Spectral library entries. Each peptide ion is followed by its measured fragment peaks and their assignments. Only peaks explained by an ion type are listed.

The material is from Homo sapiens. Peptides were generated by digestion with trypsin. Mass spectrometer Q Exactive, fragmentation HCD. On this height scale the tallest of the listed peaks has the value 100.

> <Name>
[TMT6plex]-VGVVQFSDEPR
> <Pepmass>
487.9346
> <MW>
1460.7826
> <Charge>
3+
# m/e, Abund, Annotation
120.081, 33.4, imm F
158.092, 7.0, y1-NH3
175.119, 25.6, y1
228.134, 2.5, internal VQ
230.170, 32.8, whole tag
245.077, 1.8, internal DE
255.145, 26.7, y2-NH3
272.171, 74.1, y2
301.244, 2.8, a1
329.239, 11.7, b1
358.266, 1.8, a2
383.204, 5.5, y3-H2O
386.260, 54.6, b2
401.214, 14.5, y3
457.333, 40.3, a3
485.328, 100.0, b3
516.238, 8.6, y4
556.401, 6.3, a4
584.397, 30.5, b4
603.273, 24.3, y5
712.455, 11.8, b5
750.342, 18.6, y6
861.377, 8.3, y7-NH3
878.401, 2.7, y7
Match confidence: confident, 99%

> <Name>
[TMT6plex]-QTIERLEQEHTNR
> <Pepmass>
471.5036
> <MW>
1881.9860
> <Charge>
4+
# m/e, Abund, Annotation
158.092, 10.7, y1-NH3
175.119, 47.1, y1
221.103, 11.9, internal HT-H2O
230.170, 42.8, whole tag
239.114, 8.1, internal HT
255.132, 16.4, y4-H2O++
264.138, 19.3, y4++
272.135, 17.8, y2-NH3
289.162, 24.0, y2
330.233, 9.6, a1
358.229, 33.2, b1
372.199, 7.8, y3-H2O
373.182, 10.9, y3-NH3
390.209, 100.0, y3
429.255, 30.1, b5++
431.282, 8.2, a2
441.266, 8.9, b2-H2O
459.276, 58.2, b2
467.001, 34.4, parent-H2O++++
467.252, 30.3, parent-H2O++++ 13C
509.259, 18.1, y12+++
527.268, 38.9, y4
550.319, 76.4, b7++
572.360, 18.0, b3
614.348, 52.9, b8++
638.299, 6.2, y5-H2O
647.318, 6.2, y10-H2O++
656.307, 11.9, y5
678.870, 34.5, b9++
701.403, 13.6, b4
763.388, 13.3, y12++
840.479, 11.4, b5-NH3
Match confidence: confident, 99%

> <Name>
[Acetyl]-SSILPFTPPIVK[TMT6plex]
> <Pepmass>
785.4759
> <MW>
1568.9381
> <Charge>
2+
# m/e, Abund, Annotation
120.081, 6.9, imm F
167.118, 2.3, internal PP-CO
171.113, 3.2, internal TP-CO
173.129, 6.0, internal SI-CO
181.097, 2.3, internal TP-H2O
183.149, 9.1, internal LP-CO
195.113, 2.5, internal PP
199.072, 15.1, b2-H2O
199.108, 2.3, internal TP
201.123, 1.8, internal SI
211.144, 8.8, internal LP
217.082, 3.8, b2
217.134, 20.2, internal PF-CO
230.170, 17.0, whole tag
245.128, 21.4, internal PF
249.124, 5.0, internal FT
278.150, 1.8, internal TPP-H2O
296.160, 1.1, internal TPP
302.171, 22.8, a3
308.197, 8.5, internal PPI
310.212, 1.1, internal PIV
312.156, 44.9, b3-H2O
328.166, 4.5, internal PFT-H2O
330.166, 34.8, b3
346.176, 12.1, internal PFT
376.276, 39.1, y1
407.265, 11.2, internal PPIV
409.245, 1.0, internal TPPI
443.252, 3.2, b4
475.344, 39.9, y2
588.429, 13.4, y3
685.482, 44.9, y4
782.534, 100.0, y5
883.582, 12.2, y6
1030.651, 2.5, y7
1109.690, 2.7, y8-H2O
1127.703, 18.5, y8
Match confidence: confident, 99%